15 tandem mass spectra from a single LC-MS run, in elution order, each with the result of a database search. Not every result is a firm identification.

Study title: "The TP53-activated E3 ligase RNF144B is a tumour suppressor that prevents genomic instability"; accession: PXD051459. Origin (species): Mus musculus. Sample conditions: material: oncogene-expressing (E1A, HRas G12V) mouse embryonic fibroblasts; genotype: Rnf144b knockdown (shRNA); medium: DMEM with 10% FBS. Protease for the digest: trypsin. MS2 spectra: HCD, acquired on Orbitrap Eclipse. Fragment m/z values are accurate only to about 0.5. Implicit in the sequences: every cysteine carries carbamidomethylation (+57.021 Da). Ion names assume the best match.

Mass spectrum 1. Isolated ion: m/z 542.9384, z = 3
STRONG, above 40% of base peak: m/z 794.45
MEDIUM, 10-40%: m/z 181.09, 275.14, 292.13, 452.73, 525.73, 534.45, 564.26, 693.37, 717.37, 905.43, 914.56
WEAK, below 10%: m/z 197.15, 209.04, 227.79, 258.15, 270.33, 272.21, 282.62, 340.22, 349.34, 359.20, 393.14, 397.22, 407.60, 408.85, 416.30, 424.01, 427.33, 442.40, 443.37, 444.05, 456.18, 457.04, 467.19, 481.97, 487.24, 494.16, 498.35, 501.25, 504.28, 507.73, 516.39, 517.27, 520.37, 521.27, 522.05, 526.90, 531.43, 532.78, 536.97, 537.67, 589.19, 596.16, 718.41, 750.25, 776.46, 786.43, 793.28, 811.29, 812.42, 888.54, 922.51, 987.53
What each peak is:
- y3+ +IRK, 416.30
- y4+ +D, 531.43
- y6+ +GE, 717.37
- y7++ +V, 408.85
- y9++ +TN, 516.39
- b2+ +HA, 209.04
- b6+, 596.16
- b8+ +TN, 811.29
- y11-H2O++, 564.26
- a2+, 181.09
- y6+ M+1, 718.41
- b8+ M+1, 812.42
Assignment: HACIGGTNVGEDIRK (99%)
Mods: only the fixed ones
Stretches of unproven order: H1-A2, C3-G6, T7-N8, G10-E11, I13-K15

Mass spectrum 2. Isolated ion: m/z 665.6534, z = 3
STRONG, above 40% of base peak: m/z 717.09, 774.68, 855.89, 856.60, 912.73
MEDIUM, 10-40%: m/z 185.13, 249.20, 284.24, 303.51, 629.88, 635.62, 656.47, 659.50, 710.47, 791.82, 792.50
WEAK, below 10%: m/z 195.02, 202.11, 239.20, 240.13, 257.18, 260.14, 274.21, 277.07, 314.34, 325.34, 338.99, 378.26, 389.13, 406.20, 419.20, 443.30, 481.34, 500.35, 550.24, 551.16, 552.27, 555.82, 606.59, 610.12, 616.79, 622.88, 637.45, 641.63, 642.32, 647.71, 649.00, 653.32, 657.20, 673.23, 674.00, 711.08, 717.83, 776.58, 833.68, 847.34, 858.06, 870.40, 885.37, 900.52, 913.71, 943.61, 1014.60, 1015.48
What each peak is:
- y2+ +RK, 303.51
- y7+, 885.37
- y10++ +EED, 629.88
- y12++ +SS, 717.09
- y13++ +D, 774.68
- y14++ +Y, 855.89
- y15++ +L, 912.73
- b3+ +GLL, 284.24
- precursor-H2O+++, 659.50
Assignment: GLLYDSSEEDEERPARK via the M+1 peak (99%)
Mods: none
Stretches of unproven order: G1-L2, E8-D10, E11-A15, R16-K17

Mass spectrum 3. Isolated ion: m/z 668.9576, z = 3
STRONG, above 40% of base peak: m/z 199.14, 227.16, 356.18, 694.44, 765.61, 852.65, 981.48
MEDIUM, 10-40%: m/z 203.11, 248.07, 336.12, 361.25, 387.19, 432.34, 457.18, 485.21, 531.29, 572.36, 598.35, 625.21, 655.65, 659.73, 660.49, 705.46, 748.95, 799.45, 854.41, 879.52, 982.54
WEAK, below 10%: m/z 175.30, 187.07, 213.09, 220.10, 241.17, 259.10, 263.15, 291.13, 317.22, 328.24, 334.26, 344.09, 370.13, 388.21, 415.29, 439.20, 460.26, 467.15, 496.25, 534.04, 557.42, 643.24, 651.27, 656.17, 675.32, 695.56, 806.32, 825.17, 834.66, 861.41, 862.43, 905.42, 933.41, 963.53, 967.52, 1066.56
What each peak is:
- y1+ +R, 175.30
- y3+ +PD, 387.19
- y5+ +GI, 557.42
- y6+ +H, 694.44
- y7+ +C, 854.41
- y8+ +I, 967.52
- y9+ +V, 1066.56
- y9++, 534.04
- y9+++, 356.18
- y10++ +E, 598.35
- y12++ +VN(deam), 705.46
- y13++ +S, 748.95
- y14++ +T, 799.45
- y15++ +C, 879.52
- b2+ +SC, 248.07
- y3-NH3+, 370.13
- a2+, 220.10
- b11++ or y11++, 656.17
- y6+ M+1, 695.56
Assignment: SCCTSVN(deam)EVICHGIPDR (95%)
Mods: deamidation on N7
Stretches of unproven order: S1-C2, V6-N7, G13-I14, P15-D16

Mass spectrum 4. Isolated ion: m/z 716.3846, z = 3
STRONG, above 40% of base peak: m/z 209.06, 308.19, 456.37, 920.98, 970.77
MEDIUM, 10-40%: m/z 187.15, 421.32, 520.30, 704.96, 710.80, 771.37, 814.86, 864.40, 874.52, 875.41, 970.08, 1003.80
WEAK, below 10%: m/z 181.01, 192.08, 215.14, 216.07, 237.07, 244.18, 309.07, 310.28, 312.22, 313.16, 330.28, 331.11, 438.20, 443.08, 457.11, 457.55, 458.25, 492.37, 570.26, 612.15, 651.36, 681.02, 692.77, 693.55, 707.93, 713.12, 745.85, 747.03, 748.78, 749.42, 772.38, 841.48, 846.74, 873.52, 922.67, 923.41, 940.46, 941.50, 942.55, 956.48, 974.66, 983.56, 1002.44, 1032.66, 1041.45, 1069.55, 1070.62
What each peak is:
- y4+, 456.37
- y7+ +SID, 771.37
- y9+ +PN(deam), 983.56
- y14++, 748.78
- y15++ +M, 814.86
- y16++ +V, 864.40
- y17++ +I, 920.98
- y18++ +V, 970.08
- b2+ +AH, 209.06
- b3+ +V, 308.19
- b4+ +I, 421.32
- b5+ +V, 520.30
- b6+ +M, 651.36
- a2+, 181.01
- precursor-H2O+++, 710.80
- y7+ M+1, 772.38
Assignment: AHVIVMAATNRPN(deam)SIDPALR (90%)
Mods: deamidation on N13
Stretches of unproven order: A1-H2, A7-R11, P12-N13, S14-D16, P17-R20

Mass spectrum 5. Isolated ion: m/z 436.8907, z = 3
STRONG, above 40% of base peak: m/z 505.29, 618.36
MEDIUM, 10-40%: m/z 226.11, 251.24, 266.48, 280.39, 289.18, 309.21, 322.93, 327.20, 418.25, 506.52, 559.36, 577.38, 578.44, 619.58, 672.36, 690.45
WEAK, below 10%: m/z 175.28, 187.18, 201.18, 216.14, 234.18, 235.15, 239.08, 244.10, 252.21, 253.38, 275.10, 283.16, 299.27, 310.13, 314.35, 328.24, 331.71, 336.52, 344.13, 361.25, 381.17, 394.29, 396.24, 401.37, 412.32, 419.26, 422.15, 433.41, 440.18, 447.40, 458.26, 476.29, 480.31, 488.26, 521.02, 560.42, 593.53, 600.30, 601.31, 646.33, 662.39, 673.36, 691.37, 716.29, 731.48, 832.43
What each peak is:
- y1+ +R, 175.28
- y8++, 505.29
- b5+, 577.38
- b5++, 289.18
- b6+ +L, 690.45
- b5-H2O++, 280.39
- b6+ M+1, 691.37
Assignment: AVENYLIQ(deam)MAR (40%); or AVEN(deam)YLIQMAR (15%); or AVENYLIQMAR via the M+1 peak (10%)

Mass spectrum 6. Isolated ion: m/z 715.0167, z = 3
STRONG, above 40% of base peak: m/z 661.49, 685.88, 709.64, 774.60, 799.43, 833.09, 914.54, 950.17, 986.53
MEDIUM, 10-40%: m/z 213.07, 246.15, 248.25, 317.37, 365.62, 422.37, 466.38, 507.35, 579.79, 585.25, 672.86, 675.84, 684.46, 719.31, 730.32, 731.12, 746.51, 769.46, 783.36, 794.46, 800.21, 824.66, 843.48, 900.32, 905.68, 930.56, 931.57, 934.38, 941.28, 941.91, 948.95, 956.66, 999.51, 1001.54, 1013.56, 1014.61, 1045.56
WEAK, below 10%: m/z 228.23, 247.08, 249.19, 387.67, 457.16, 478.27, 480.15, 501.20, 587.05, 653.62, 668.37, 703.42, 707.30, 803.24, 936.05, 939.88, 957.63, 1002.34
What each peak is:
- y2+ +TK, 248.25
- y4+ +TE, 478.27
- y7+ +IHD, 843.48
- y7++, 422.37
- y8+ +I, 956.66
- y9+ +G, 1013.56
- y9++, 507.35
- y12++ +MAE, 672.86
- b5+, 585.25
- b6+ +V, 684.46
- b7+ +N(deam), 799.43
- b8+ +M, 930.56
- b9+ +A, 1001.54
- b9++, 501.20
- b13++, 707.30
- y6+ or y13++, 730.32
- y9+ M+1, 1014.61
Assignment: ERVEAVN(deam)MAEGIIHDTETK (90%)
Mods: deamidation on N7
Stretches of unproven order: E1-A5, H14-D15, T16-E17, T18-K19

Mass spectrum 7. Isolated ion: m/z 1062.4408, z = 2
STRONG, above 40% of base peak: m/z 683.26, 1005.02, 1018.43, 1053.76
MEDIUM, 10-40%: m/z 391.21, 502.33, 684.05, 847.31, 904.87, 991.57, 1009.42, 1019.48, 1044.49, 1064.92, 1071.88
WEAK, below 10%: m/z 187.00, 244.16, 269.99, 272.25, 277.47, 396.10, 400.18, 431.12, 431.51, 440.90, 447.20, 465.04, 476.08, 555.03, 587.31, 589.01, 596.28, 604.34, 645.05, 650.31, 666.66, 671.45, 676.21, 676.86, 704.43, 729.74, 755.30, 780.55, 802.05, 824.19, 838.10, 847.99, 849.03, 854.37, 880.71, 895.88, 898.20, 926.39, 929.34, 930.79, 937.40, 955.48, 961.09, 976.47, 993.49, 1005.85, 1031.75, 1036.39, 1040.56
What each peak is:
- y5+, 683.26
- y8+ +GYD, 1018.43
- y14++, 847.31
- y15++ +D, 904.87
- y17++ +AE, 1005.02
- b2+ +DA, 187.00
- b4+ +ED, 431.12
- b5+ +A, 502.33
- b9+, 991.57
- a6+, 587.31
- precursor-H2O++, 1053.76
- y8+ M+1, 1019.48
Assignment: DAEDAIYGRN(deam)GYDYGQCR (95%)
Mods: deamidation on N10
Stretches of unproven order: I6-R9, G11-D13, Y14-R18

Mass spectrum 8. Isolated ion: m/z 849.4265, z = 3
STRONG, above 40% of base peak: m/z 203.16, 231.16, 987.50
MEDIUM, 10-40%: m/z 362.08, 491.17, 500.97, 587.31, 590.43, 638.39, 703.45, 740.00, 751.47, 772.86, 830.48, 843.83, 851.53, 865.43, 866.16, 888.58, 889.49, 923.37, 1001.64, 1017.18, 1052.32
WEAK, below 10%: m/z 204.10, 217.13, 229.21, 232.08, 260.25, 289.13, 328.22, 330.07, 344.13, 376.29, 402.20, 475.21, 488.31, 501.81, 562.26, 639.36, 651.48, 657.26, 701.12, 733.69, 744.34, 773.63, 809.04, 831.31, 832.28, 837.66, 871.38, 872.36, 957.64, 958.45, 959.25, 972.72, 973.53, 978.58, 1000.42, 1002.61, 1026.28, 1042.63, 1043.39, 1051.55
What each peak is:
- y3+ +GGR, 289.13
- y4+ +L, 402.20
- y6+ +HV, 638.39
- y7+ +L, 751.47
- y7++, 376.29
- y8+ +H, 888.58
- y9+ +I, 1001.64
- y11++ +YH, 651.48
- y12++ +V, 701.12
- y13++ +S, 744.34
- y14++ +Q(deam), 809.04
- y15++ +G, 837.66
- y16++ +G, 866.16
- y17++ +D, 923.37
- y18++ +A, 959.25
- y19++ +G, 987.50
- y20++ +E, 1052.32
- y21+++ +N, 740.00
- b2+ +MV, 231.16
- b3+ +V, 330.07
- y19-H2O++, 978.58
- a2+, 203.16
- y22+++ or b22+++, 772.86
- precursor-H2O+++, 843.83
- y8+ M+1, 889.49
- y9+ M+1, 1002.61
Assignment: MVVNEGADGGQ(deam)SVYHIHLHVLGGR (50%); or MVVN(deam)EGADGGQSVYHIHLHVLGGR (25%); or MVVNEGADGGQSVYHIHLHVLGGR via the M+1 peak (20%)

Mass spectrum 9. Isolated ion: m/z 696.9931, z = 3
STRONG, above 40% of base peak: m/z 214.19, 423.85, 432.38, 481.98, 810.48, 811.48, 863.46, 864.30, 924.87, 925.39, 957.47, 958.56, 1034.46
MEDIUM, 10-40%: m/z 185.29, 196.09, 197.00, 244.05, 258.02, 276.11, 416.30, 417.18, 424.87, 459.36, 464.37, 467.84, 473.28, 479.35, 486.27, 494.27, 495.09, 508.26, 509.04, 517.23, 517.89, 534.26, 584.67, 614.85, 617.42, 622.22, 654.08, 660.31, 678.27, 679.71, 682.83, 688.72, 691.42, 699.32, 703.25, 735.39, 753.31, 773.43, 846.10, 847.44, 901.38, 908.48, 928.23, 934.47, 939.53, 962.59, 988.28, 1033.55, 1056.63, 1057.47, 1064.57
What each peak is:
- y2+ +EK, 276.11
- y6+, 753.31
- y7+ +G, 810.48
- y8+ +F, 957.47
- y8++, 479.35
- y9+ +V, 1056.63
- b2+ +QN(deam), 244.05
- b6+, 735.39
- b7+ +Q, 863.46
- b7++, 432.38
- b8+ +V, 962.59
- b8++, 481.98
- b9+ +A, 1033.55
- b9++, 517.23
- y4-NH3+, 534.26
- y8-H2O+, 939.53
- b5+ or y12++, 678.27
- precursor-H2O+++, 691.42
- y7+ M+1, 811.48
- y9+ M+1, 1057.47
Assignment: QN(deam)RYDGQVAVFGSDFQEK (65%); or Q(deam)NRYDGQVAVFGSDFQEK (35%)
The doubt is over which residue is modified.

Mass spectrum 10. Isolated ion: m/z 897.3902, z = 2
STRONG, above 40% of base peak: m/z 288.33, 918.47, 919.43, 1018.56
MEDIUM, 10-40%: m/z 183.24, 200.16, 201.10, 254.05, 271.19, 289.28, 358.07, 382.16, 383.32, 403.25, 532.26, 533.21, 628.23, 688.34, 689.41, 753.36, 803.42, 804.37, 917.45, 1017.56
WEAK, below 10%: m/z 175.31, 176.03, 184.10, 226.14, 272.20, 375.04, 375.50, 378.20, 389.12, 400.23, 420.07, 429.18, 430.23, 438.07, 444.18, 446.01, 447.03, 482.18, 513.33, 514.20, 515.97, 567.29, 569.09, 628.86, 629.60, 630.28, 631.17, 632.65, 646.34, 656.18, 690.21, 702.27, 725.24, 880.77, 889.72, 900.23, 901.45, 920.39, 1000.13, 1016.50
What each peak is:
- y2+ +LR, 288.33
- y3+ +D, 403.25
- y4+ +E, 532.26
- y6+ +GV, 688.34
- y7+ +D, 803.42
- y8+ +N(deam), 918.47
- y9+ +V, 1017.56
- b2+ +EA, 201.10
- b4+ +AQ, 400.23
- b6+ +MD, 646.34
- y2-NH3+, 271.19
- y8-NH3+, 901.45
- b2-H2O+, 183.24
- b3-H2O+, 254.05
- b4-H2O+, 382.16
- b5-H2O+, 513.33
- b6-H2O+, 628.23
- y8+ M+1, 919.43
Assignment: EAAQMDMVN(deam)DGVEDLR (90%)
Mods: deamidation on N9
Stretches of unproven order: E1-A2, A3-Q4, M5-D6, G11-V12, L15-R16

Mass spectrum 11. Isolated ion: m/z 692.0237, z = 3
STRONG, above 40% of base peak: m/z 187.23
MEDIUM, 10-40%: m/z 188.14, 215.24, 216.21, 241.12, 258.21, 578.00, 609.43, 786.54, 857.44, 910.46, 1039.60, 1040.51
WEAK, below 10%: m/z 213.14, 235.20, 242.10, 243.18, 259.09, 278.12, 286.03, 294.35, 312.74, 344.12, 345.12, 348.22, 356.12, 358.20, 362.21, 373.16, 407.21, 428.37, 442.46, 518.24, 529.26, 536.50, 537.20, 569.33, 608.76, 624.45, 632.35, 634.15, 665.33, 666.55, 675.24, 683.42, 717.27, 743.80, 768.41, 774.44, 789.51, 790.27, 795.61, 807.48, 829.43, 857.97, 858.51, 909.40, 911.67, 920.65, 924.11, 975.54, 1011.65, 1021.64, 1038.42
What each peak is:
- y3+ +SQK, 362.21
- y7+, 789.51
- y8+ +W, 975.54
- y11++ +PGS, 608.76
- b7+, 786.54
- b8+ +A, 857.44
- b10+ +PG, 1011.65
- y2-NH3+, 258.21
- y3-H2O+, 344.12
- b7-H2O+, 768.41
Assignment: RAVDLCAAPGSWSQVLSQK via the M+1 peak (99%)
Mods: only the fixed ones
Stretches of unproven order: R1-A7, P9-G10, S13-L16, S17-K19

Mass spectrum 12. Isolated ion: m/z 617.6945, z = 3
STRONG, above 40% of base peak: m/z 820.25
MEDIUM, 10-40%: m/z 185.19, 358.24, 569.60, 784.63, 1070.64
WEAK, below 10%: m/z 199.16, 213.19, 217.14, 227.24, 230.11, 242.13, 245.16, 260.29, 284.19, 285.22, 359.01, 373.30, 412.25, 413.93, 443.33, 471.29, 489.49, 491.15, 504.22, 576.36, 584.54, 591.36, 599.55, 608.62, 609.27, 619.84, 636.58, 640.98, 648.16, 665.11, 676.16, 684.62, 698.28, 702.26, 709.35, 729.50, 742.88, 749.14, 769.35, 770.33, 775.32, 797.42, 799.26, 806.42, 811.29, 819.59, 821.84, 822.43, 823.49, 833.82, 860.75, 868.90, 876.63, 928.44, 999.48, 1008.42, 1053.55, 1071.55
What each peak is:
- y5+, 569.60
- y6+ +D, 684.62
- y11++, 640.98
- y13++ +TN(deam), 749.14
- y14++ +A, 784.63
- y15++ +A, 820.25
- y16++ +I, 876.63
- b2+ +VI, 213.19
- b3+ +A, 284.19
- b9++, 471.29
- y15-H2O++, 811.29
- a2+, 185.19
Assignment: VIAATN(deam)RVDILDPALLR (90%)
Mods: deamidation on N6
Stretches of unproven order: T5-N6, R7-D9, P13-R17

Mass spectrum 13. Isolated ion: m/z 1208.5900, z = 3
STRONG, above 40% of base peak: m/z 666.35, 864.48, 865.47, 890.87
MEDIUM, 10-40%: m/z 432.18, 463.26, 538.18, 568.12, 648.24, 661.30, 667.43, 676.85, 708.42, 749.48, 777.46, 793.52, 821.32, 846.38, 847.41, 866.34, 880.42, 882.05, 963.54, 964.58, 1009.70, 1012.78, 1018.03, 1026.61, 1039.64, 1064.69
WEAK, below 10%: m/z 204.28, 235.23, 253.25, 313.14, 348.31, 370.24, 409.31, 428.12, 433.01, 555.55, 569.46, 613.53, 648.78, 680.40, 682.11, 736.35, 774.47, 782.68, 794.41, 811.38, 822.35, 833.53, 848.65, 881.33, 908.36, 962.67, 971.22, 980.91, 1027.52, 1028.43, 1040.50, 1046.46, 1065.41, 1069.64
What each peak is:
- y2+ +GK, 204.28
- y4+ +LD, 432.18
- y5+ +H, 569.46
- y6+ +P, 666.35
- y8+ +PT, 864.48
- y9+ +V, 963.54
- y10+ +T, 1064.69
- b2+ +HD, 253.25
- b3+ +R, 409.31
- b4+ +E, 538.18
- b6+ +GL, 708.42
- b7+ +L, 821.32
- b8+ +S, 908.36
- b9+ +M, 1039.64
- b13++, 676.85
- b17++, 890.87
- b19++ +GS, 962.67
- b20++ +Q, 1026.61
- y7-H2O+, 749.48
- y8-H2O+, 846.38
- y8-NH3+, 847.41
- b2-H2O+, 235.23
- a6+, 680.40
- a8+, 880.42
- y6+ M+1, 667.43
- b7+ M+1, 822.35
- y8+ M+1, 865.47
- y9+ M+1, 964.58
- b9+ M+1, 1040.50
Assignment: HDREGLLSMANAGPNTN(deam)GSQFFITTVPTPHLDGK (55%); or HDREGLLSMANAGPN(deam)TNGSQFFITTVPTPHLDGK (20%); or HDREGLLSMAN(deam)AGPNTNGSQFFITTVPTPHLDGK (20%)
The doubt is over which residue is modified.

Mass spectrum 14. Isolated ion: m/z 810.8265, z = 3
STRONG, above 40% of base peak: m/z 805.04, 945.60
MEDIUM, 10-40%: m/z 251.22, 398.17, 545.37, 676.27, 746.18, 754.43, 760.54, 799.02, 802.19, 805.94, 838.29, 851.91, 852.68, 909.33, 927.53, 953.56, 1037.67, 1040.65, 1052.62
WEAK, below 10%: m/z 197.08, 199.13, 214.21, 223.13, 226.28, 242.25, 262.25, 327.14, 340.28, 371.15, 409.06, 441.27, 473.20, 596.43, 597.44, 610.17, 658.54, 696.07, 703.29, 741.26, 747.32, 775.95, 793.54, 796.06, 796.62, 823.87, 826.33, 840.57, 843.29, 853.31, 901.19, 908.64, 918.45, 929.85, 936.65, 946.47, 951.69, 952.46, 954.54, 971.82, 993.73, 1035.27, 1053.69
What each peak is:
- y6+, 796.62
- y12++, 696.07
- y14++ +VT, 796.06
- y15++ +L, 852.68
- y16++ +L, 909.33
- y19++ +SGL, 1037.67
- b2+ +QL, 242.25
- b5++ +DSG, 251.22
- b8+ +LLL, 840.57
- b10+ +VT, 1040.65
- b15++, 760.54
- b18++ +N(deam)RV, 945.60
- a2+, 214.21
- precursor-H2O+++, 805.04
Assignment: QLDSGLLLVTGPLVIN(deam)RVPLRR (30%); or QLDSGLLLVTGPLVINR(cit)VPLRR (10%)
The doubt is over which residue is modified.

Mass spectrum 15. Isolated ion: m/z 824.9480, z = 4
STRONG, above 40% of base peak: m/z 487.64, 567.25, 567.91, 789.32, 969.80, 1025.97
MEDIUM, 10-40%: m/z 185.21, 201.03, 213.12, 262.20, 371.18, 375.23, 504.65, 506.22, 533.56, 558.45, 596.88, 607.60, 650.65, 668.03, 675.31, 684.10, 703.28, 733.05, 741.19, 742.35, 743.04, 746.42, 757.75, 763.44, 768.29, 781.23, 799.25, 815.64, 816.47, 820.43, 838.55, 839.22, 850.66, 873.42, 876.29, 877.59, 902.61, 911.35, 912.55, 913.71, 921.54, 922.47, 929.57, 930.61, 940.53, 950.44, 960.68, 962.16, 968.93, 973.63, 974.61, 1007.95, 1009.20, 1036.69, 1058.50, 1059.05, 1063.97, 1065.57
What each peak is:
- y6+, 763.44
- y7+ +S, 850.66
- y8+ +A, 921.54
- y9+ +D, 1036.69
- y10++ +P, 567.25
- b6+, 703.28
- b7+ +I, 816.47
- b8+ +I, 929.57
- b13++, 789.32
- b14++ +V, 838.55
- b16++ +FN, 968.93
- b17++ +L, 1025.97
- y3-H2O+, 375.23
- y6-NH3+, 746.42
- precursor-H2O++++, 820.43
- b8+ M+1, 930.61
Assignment: LPINHQIIYQLQDVFNLLPDASLQEFVK via the M+1 peak (80%)